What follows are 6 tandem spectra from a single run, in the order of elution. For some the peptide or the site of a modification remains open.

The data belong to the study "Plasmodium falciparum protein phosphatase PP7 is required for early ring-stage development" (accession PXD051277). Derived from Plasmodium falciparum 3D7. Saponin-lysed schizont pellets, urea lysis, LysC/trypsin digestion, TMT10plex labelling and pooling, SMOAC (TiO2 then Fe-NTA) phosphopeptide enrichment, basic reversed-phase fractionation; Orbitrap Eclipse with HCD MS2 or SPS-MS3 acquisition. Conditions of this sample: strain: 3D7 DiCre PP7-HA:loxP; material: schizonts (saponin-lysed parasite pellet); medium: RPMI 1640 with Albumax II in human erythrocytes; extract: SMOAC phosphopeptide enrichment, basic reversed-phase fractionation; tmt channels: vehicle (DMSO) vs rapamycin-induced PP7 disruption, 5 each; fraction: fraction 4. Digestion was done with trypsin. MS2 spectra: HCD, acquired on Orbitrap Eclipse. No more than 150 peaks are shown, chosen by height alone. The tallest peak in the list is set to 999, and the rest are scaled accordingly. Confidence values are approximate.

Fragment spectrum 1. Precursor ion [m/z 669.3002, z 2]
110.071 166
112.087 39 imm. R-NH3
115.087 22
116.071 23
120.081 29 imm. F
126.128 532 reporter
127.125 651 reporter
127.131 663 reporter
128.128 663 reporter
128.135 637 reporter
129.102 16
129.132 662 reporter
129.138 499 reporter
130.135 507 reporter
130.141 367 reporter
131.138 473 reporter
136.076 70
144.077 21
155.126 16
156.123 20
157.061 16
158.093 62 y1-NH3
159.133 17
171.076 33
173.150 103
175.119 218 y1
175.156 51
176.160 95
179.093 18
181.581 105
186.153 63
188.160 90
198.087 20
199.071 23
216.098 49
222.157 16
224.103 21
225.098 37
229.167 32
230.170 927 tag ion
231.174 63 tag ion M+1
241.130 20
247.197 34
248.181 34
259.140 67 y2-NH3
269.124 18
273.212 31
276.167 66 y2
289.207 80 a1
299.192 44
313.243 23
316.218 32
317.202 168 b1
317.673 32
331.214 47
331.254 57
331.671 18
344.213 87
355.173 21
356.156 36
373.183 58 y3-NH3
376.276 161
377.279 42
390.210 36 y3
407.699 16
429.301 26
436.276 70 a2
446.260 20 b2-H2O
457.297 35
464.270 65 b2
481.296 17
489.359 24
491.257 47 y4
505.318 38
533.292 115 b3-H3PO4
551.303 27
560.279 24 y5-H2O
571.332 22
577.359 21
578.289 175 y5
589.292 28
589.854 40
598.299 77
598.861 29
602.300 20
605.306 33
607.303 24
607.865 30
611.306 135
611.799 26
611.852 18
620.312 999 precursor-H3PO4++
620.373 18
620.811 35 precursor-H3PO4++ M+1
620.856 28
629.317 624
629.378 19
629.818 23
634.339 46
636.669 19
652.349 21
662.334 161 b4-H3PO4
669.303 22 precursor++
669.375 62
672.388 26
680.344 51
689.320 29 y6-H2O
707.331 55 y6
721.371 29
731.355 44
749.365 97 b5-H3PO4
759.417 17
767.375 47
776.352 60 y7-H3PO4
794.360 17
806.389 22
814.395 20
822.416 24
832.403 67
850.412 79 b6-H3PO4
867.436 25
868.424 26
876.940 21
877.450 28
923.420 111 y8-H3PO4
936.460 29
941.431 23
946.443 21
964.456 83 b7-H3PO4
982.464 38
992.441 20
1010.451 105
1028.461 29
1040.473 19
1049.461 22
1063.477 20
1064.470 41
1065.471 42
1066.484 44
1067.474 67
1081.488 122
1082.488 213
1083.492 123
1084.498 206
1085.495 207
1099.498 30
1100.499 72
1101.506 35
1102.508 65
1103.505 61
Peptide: (tmt)-SFS(ph)ESTNTR
Confidence: highly likely
Competing matches: (tmt)-SFSES(ph)TNTR - less likely
The doubt is over which residue is modified.
Intensity explained: 64% | Observed mass: 1336.586 Da

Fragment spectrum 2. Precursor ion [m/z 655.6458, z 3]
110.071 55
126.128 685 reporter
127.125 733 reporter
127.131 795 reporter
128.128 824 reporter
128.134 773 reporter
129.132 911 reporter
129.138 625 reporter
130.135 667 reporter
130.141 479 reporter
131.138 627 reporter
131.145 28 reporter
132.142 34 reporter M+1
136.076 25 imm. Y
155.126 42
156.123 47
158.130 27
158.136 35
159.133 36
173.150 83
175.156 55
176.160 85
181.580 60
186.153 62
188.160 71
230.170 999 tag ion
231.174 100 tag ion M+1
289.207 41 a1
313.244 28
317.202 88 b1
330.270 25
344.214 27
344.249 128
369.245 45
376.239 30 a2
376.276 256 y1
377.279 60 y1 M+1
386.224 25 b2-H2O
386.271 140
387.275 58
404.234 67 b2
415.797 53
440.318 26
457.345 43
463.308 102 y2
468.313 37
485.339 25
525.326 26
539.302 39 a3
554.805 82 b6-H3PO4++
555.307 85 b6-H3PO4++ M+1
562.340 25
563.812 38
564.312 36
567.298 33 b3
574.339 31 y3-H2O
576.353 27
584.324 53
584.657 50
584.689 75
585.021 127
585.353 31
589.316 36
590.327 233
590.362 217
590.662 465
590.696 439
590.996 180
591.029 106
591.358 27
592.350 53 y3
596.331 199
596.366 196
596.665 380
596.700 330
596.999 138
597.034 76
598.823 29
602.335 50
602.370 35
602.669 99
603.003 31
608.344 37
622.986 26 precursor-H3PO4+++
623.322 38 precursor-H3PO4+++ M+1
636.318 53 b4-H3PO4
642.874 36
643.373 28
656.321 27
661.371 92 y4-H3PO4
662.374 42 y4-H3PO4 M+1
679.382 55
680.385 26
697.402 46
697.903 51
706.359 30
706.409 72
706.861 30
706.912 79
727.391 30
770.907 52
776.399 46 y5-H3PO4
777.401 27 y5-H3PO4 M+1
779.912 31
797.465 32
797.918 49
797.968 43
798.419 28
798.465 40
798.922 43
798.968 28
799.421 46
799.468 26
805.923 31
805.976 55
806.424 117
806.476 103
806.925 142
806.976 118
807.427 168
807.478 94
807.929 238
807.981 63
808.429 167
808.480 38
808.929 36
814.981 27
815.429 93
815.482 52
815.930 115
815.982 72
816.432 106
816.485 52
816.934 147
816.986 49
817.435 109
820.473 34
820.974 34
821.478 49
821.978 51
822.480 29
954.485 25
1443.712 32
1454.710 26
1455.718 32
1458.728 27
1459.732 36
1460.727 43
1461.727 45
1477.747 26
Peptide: (tmt)-SSYS(ph)K(tmt)DS(ph)ESK(tmt)
Confidence: highly likely
Intensity explained: 53% | Observed mass: 1963.916 Da

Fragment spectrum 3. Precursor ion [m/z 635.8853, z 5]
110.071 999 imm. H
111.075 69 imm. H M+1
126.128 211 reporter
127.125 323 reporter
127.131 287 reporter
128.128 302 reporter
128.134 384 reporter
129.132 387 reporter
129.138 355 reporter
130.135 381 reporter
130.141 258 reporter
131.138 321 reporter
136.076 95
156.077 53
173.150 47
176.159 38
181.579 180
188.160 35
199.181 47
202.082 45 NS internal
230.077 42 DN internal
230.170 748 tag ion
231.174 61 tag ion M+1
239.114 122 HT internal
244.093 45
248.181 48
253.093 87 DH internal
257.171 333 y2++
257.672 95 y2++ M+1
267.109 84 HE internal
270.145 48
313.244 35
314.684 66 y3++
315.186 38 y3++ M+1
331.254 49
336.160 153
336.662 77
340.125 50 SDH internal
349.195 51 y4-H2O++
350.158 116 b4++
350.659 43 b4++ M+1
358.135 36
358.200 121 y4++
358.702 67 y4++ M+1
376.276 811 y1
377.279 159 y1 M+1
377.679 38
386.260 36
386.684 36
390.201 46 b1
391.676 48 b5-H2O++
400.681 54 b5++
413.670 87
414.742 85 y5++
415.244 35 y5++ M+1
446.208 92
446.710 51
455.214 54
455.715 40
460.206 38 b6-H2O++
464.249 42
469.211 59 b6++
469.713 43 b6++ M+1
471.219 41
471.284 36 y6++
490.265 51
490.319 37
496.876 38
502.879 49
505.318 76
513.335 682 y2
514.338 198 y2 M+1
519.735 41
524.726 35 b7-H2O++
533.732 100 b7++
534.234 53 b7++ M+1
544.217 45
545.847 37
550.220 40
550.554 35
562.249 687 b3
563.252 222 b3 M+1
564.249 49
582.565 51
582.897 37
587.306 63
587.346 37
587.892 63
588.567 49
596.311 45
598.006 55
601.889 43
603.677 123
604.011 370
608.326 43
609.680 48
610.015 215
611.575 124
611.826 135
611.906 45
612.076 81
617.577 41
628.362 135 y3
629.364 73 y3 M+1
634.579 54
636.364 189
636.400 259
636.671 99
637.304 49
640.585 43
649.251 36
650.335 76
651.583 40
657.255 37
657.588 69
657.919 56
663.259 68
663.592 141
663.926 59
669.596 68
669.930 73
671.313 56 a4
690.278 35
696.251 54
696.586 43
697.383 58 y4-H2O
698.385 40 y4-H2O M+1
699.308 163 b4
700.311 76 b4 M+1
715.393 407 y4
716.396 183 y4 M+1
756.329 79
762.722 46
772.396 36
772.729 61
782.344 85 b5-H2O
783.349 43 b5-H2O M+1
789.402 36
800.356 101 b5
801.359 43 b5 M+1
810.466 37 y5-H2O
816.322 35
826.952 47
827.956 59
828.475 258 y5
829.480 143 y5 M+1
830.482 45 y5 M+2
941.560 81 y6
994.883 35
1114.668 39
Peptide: (tmt)-C(cam)GDHTHETS(ph)C(cam)HDNSSSLILSDHK(tmt)
Confidence: less likely
Competing matches: (tmt)-C(cam)GDHTHETSC(cam)HDNS(ph)SSLILSDHK(tmt) - less likely; (tmt)-C(cam)GDHTHETSC(cam)HDNSS(ph)SLILSDHK(tmt) - less likely; (tmt)-C(cam)GDHTHETSC(cam)HDNSSS(ph)LILSDHK(tmt) - less likely
The doubt is over which residue is modified.
Observed mass: 3174.390 Da

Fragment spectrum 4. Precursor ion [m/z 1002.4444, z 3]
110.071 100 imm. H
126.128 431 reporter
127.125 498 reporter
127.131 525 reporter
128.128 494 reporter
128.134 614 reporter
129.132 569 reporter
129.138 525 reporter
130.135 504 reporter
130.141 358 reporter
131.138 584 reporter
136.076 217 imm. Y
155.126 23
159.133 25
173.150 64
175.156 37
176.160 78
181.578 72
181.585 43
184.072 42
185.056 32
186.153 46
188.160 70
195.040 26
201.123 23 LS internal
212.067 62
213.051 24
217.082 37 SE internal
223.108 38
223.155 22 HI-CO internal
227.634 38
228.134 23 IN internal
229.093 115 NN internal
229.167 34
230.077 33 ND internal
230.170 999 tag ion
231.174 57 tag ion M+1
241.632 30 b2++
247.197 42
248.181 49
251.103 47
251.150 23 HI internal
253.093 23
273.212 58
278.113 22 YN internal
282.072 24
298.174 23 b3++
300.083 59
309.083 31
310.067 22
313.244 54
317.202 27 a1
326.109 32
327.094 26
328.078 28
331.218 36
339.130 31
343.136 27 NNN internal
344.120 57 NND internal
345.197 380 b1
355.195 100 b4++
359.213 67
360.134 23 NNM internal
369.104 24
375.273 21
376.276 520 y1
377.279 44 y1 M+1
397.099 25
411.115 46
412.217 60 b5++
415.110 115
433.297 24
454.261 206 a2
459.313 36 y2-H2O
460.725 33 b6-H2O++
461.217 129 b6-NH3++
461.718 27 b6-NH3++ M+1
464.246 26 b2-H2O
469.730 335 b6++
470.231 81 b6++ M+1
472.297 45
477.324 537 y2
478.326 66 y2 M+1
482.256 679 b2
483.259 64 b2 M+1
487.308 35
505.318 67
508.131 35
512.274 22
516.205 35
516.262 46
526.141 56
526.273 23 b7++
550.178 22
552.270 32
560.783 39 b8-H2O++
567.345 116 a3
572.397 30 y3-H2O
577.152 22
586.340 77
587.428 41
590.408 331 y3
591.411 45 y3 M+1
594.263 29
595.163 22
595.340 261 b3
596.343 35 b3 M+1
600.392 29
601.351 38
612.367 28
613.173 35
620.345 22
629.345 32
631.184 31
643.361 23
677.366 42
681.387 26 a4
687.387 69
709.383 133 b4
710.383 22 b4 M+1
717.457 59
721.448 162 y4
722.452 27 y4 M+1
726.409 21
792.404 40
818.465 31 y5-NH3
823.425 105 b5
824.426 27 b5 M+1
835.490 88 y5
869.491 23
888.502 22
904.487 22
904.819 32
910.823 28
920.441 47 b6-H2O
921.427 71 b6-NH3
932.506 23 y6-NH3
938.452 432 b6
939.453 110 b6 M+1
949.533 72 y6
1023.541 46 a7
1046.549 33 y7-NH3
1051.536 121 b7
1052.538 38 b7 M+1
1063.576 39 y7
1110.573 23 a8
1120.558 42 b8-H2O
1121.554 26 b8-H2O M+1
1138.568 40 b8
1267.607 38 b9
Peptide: (tmt)-DHINNDLSEDS(ph)DDYNNNMLTK(tmt)
Confidence: more likely than not
Competing matches: (tmt)-DHINNDLSEDSDDY(ph)NNNMLTK(tmt) - less likely; (tmt)-DHINNDLS(ph)EDSDDYNNNMLTK(tmt) - less likely
The doubt is over which residue is modified.
Observed mass: 3004.311 Da

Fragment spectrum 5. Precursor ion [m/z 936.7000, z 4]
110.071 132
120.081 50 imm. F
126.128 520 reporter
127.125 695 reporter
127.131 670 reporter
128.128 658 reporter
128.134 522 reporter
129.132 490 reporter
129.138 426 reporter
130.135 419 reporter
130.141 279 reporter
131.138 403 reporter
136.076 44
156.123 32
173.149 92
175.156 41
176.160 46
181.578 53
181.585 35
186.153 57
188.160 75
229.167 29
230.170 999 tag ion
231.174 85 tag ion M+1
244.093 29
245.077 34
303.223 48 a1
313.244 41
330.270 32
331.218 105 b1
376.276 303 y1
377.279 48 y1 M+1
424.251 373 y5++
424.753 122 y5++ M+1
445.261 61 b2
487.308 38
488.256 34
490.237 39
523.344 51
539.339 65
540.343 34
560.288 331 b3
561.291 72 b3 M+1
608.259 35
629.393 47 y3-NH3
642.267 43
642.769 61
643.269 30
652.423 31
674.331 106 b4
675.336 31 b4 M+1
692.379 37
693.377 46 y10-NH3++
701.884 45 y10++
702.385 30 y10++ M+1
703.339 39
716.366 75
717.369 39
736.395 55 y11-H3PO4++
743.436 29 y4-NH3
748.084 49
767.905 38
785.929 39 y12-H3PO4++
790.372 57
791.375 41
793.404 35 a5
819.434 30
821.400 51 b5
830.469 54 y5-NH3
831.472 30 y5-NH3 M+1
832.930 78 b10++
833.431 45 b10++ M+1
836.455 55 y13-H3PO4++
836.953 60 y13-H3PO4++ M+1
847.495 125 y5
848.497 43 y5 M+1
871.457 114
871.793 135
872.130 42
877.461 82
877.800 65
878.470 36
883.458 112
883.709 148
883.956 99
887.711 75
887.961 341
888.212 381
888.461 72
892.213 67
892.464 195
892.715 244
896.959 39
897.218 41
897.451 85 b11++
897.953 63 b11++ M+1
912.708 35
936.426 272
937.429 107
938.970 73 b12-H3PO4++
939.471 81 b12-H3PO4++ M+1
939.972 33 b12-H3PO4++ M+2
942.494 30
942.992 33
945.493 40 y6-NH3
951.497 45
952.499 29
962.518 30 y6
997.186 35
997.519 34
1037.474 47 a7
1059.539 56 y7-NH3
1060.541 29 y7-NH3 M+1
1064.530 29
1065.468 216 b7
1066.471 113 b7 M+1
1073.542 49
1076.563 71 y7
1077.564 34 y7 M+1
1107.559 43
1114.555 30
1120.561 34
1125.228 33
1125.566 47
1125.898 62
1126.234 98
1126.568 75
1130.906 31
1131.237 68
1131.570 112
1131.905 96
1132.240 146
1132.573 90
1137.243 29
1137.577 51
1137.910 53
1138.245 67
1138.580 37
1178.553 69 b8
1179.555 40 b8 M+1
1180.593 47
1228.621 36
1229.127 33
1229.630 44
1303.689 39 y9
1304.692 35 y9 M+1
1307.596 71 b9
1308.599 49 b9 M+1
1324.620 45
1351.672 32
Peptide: (tmt)-TNDNFDEIEK(tmt)ET(ph)TVS(ph)VNINDSNNRK(tmt)
Confidence: highly likely
Intensity explained: 62% | Observed mass: 3742.771 Da

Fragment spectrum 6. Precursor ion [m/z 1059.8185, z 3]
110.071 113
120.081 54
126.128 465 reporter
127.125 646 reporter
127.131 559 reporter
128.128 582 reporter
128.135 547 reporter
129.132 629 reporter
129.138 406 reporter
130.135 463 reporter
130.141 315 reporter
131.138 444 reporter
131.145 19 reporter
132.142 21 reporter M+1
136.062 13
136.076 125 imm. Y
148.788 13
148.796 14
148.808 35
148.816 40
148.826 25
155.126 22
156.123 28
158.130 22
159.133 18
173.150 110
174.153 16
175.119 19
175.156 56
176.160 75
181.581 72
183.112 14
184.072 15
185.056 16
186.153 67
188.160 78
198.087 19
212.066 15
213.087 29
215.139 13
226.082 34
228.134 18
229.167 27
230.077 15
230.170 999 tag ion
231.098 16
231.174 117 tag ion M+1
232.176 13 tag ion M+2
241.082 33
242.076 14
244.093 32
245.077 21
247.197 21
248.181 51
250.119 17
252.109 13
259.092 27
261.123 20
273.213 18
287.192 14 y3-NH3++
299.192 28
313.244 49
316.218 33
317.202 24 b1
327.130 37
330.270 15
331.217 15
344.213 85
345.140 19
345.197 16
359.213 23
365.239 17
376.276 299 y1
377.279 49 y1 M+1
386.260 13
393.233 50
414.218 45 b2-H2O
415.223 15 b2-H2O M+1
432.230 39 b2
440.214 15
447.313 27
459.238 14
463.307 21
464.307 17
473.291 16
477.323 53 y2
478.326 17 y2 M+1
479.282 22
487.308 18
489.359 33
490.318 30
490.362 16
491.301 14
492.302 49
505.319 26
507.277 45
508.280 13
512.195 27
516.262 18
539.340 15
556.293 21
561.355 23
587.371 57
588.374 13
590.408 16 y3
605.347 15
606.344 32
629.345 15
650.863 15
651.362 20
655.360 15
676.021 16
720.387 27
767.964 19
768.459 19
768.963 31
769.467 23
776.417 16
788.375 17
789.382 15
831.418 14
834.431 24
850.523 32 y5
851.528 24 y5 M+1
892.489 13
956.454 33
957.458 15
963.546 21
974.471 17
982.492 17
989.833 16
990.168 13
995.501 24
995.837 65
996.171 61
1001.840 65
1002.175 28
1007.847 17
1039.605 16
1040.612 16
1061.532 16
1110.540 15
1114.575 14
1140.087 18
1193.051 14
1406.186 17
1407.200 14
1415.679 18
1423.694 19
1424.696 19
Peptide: (tmt)-SDY(ph)ENSEANEDNIRITS(ph)PYLTK(tmt)
Confidence: less likely
Competing matches: (tmt)-SDY(ph)ENS(ph)EANEDNIRITSPYLTK(tmt) - less likely; (tmt)-SDYENS(ph)EANEDNIRITS(ph)PYLTK(tmt) - less likely; (tmt)-SDYENSEANEDNIRIT(ph)S(ph)PYLTK(tmt) - less likely
The doubt is over which residue is modified.
Observed mass: 3176.434 Da